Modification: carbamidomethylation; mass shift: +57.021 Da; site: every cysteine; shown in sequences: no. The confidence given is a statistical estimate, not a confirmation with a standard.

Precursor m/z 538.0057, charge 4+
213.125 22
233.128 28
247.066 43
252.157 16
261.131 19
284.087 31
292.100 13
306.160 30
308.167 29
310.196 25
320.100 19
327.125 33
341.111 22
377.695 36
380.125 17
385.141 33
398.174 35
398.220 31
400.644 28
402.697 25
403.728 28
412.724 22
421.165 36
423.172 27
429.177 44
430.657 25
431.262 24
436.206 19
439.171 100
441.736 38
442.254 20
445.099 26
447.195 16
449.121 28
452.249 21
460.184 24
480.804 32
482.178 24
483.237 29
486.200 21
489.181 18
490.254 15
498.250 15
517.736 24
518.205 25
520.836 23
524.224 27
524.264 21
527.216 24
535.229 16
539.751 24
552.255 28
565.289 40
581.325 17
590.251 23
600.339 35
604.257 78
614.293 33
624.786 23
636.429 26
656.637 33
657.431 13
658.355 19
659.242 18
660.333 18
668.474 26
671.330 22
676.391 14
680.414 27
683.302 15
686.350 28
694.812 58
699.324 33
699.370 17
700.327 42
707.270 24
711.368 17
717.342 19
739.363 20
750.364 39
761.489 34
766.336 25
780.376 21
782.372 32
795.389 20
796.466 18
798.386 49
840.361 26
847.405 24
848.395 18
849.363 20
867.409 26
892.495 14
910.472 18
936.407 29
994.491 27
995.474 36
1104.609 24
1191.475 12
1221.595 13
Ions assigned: 750.36 (y6); 994.49 (y8 +ML); 398.22 (b3 +FLH); 699.32 (b5 +WD); 798.39 (b6 +V); 700.33 (b11²⁺); 717.34 (y12-NH3²⁺); 936.41 (y15-NH3²⁺); 780.38 (b6-H2O); 671.33 (a5)
Peptide candidates: {"FLHWDVNNEMLHGDFFK": 0.90}
Chemical formula: C101H137N25O26S
Calculated mass: 2147.9887 Da
Precursor mass error: +2.3 ppm
Matched intensity: 12%
From protein: Beta-xylanase (Cthe_2590, A3DIL1)
Residues: 333-349
Organism: Acetivibrio thermocellus
Residues whose order the peaks leave open: F1-H3, W4-D5, N7-E9, M10-L11, H12-K17

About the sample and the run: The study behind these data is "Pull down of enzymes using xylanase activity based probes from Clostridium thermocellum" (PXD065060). The sample derives from Acetivibrio thermocellus DSM 2360. The digestion used trypsin. The instrument used was timsTOF HT.